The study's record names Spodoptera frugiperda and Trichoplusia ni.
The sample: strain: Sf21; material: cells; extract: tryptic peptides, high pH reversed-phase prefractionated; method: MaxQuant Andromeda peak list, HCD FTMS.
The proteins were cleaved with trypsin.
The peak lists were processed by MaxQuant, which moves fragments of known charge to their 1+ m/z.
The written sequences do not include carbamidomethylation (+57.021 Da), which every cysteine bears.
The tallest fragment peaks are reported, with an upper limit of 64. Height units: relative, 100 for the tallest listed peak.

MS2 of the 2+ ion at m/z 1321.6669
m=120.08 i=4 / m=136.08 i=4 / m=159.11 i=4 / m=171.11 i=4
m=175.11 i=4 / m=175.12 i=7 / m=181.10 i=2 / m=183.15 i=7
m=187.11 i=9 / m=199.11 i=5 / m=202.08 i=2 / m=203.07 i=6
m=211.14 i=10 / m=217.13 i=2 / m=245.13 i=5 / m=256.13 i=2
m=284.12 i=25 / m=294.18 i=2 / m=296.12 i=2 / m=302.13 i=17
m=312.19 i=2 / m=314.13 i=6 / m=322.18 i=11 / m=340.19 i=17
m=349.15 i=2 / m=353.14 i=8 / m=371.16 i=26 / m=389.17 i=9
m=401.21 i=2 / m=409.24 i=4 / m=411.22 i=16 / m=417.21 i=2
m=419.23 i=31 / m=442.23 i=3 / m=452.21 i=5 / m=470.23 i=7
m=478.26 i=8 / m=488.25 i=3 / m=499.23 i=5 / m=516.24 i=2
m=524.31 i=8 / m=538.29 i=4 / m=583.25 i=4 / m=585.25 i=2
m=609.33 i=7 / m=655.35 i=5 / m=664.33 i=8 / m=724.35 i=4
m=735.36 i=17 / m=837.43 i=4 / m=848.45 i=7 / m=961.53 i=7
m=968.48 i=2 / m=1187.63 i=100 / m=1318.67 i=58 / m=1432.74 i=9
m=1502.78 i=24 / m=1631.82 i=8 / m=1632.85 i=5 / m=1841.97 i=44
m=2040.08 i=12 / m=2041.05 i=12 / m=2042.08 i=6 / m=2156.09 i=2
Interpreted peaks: internal SV-CO = 159.11, internal PT-CO = 171.11, y1 = 175.12, internal PT-H2O = 181.10, internal PL-CO = 183.15, internal SV = 187.11, internal PT = 199.11, b2 = 203.07, internal PL = 211.14, b3-H2O = 284.12, internal TPL-H2O = 294.18, internal DPT-H2O = 296.12, b3 = 302.13, internal TPL = 312.19, internal DPT = 314.13, internal PLE-H2O = 322.18, internal PLE = 340.19, b4-H2O = 371.16, b4 = 389.17, internal PTPL = 409.24, internal PLEA = 411.22, b5-H2O = 470.23, y4 = 478.26, b6-H2O = 585.25, internal PTPLEA = 609.33, internal PLEAIM = 655.35, y6 = 664.33, y7 = 735.36, y8 = 848.45, y9 = 961.53, y11 = 1187.63, y12 = 1318.67, y14 = 1502.78, y15 = 1631.82, y17 = 1841.97, y19 = 2040.08
Interpretation: DSVSVDPTPLEAIMPELIAGETTTR (confidence 99%)
Theoretical neutral mass: 2641.3157 Da
Matched intensity: 77%
Bond coverage: 15 of 24
Source protein: Ankyrin repeat domain-containing protein 50 isoform X1 (LOC118280479, A0A9R0F2A9)
Protein's organism: Spodoptera frugiperda
Precursor neutral mass: 2641.319 Da